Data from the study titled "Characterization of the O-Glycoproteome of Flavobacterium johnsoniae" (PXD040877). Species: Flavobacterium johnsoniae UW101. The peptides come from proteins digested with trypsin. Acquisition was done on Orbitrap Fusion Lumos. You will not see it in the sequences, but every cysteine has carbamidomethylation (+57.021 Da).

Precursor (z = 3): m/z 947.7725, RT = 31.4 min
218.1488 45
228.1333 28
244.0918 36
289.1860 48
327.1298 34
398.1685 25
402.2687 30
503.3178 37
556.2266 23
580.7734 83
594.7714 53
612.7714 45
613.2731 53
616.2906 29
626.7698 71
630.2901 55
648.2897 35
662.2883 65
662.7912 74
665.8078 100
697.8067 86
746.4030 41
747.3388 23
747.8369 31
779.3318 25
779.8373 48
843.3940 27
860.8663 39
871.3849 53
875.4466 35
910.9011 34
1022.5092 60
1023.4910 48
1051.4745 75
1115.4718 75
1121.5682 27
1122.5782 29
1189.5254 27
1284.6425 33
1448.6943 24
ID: INEDNREPM[Oxidation]HAAYYVFENETLAAK [0.99]
Modified residues: oxidation on M9
Elemental formula: C124H185N33O42S
Precursor mass error: -4.2 ppm
Explained intensity: 61%
Bond coverage: 15 of 23
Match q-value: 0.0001
Protein match: beta-galactosidase (Fjoh_2038, A5FIA3)
Location: 32-55
Organism: Flavobacterium johnsoniae
Precursor neutral mass: 2840.296 Da
Order not shown by the fragments: I1-N2, E3-E7, P8-M9, N18-E19, A23-K24
Peak annotations: 218.1488 y2, 228.1333 b2, 244.0918 internal-NE, 289.1860 y3, 327.1298 internal-YY, 398.1685 internal-AYY, 402.2687 y4, 503.3178 y5, 626.7698 b10(2+), 662.2883 b11(2+), 662.7912 b11(2+) iso1, 697.8067 b12(2+), 746.4030 y7, 779.3318 b13(2+), 843.3940 a7, 860.8663 b14(2+), 871.3849 b7, 875.4466 y8, 1022.5092 y9, 1051.4745 b9-CH4SO, 1115.4718 b9, 1121.5682 y10, 1122.5782 y10 iso1, 1284.6425 y11